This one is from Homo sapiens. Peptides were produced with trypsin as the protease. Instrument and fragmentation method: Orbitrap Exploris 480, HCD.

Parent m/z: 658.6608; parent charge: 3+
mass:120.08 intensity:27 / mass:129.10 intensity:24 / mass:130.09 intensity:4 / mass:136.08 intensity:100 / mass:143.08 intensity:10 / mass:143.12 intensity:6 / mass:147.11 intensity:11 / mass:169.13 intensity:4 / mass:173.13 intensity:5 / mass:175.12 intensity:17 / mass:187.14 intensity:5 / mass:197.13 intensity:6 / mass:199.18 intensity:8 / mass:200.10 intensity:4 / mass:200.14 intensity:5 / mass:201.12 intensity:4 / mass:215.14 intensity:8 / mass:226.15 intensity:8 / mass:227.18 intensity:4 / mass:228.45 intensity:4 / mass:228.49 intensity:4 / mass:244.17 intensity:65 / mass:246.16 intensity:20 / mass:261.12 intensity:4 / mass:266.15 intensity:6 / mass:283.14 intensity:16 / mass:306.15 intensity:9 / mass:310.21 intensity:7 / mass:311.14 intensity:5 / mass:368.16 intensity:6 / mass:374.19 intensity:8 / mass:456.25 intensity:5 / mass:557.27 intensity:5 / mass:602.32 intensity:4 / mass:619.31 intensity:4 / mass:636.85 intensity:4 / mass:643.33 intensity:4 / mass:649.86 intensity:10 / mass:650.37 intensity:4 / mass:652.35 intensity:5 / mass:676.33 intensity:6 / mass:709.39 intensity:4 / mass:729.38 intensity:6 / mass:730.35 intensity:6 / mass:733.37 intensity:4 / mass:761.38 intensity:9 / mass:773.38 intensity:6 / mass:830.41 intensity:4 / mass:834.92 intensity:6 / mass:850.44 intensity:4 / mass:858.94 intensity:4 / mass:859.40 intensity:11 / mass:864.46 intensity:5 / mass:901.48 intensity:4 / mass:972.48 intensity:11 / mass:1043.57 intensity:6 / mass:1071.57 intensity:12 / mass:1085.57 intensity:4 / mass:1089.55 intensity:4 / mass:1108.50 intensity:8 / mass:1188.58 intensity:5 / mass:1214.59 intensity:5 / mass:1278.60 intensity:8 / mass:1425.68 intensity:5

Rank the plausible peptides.
AAYFGIYDTAKGM[+15.9949]LPDPK
Match confidence: confident
Lower-ranked matches: -

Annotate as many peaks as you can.
- 136.08: immonium Y
- 244.17: y2
- 120.08: immonium F
- 129.10: y1-H2O
- 283.14: int YF-CO
- 147.11: y1
- 143.08: b2
- 306.15: b3
- 761.38: y14^2
- 226.15: y2-H2O
- 368.16: int YFG
- 676.33: y12^2
- 834.92: y15^2
- 773.38: y7
- 729.38: y14-CH4SO^2
- 311.14: int YF
- 456.25: y4
- 200.14: int AK
- 1188.58: y11
- 901.48: y8
- 709.39: y7-CH4SO
- 130.09: y1-NH3

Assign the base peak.
At m/z 136.08: immonium Y, corresponding to the immonium ion of tyrosine.

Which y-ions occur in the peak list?
y1, y2, y4, y7, y8, y11, y12, y14 and y15.